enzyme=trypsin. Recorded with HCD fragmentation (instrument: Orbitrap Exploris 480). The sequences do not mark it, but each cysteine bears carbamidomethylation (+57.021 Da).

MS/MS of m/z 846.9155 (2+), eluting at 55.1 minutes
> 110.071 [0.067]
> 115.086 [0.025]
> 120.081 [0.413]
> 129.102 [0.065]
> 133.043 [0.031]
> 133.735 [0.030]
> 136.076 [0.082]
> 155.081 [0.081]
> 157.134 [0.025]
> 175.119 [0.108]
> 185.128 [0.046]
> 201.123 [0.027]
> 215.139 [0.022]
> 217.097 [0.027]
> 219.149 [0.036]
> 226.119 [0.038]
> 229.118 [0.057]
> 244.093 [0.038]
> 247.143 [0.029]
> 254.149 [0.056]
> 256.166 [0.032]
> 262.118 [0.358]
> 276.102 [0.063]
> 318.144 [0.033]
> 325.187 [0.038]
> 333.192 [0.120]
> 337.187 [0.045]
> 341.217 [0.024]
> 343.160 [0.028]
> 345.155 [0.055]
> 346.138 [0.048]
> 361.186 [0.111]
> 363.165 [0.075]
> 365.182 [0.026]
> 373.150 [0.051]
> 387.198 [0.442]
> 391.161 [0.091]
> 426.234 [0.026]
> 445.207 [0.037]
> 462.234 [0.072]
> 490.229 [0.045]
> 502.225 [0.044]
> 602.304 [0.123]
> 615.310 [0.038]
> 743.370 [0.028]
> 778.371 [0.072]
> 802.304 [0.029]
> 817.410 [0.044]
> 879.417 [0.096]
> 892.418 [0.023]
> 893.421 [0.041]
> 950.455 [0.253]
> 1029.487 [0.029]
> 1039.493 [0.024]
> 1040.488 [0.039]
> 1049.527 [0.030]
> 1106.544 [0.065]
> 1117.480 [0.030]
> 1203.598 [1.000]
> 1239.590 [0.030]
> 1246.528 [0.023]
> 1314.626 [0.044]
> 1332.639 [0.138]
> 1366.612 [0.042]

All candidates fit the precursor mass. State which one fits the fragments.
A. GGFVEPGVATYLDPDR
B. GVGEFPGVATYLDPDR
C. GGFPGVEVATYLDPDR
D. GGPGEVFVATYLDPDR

A, sequence GGFVEPGVATYLDPDR. Compare the matched b and y ions: 16 for A, 14 for B, 10 for C and 9 for D.

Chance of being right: 99%
Peaks accounted for:
| m/z | ion |
|---|---|
| 120.081 | imm F |
| 136.076 | imm Y |
| 155.081 | internal-PG |
| 175.119 | y1 |
| 201.123 | internal-VE-28 |
| 219.149 | internal-FV-28 |
| 229.118 | internal-VE |
| 247.143 | internal-FV |
| 254.149 | internal-PGV |
| 262.118 | b3 |
| 325.187 | internal-PGVA |
| 333.192 | a4 |
| 361.186 | b4 |
| 387.198 | y3 |
| 426.234 | internal-PGVAT |
| 462.234 | a5 |
| 490.229 | b5 |
| 502.225 | y4 |
| 602.304 | y11^2+ |
| 615.310 | y5 |
| 743.370 | b8 |
| 778.371 | y6 |
| 879.417 | y7 |
| 950.455 | y8 |
| 1049.527 | y9 |
| 1106.544 | y10 |
| 1203.598 | y11 |
| 1314.626 | y12-18 |
| 1332.639 | y12 |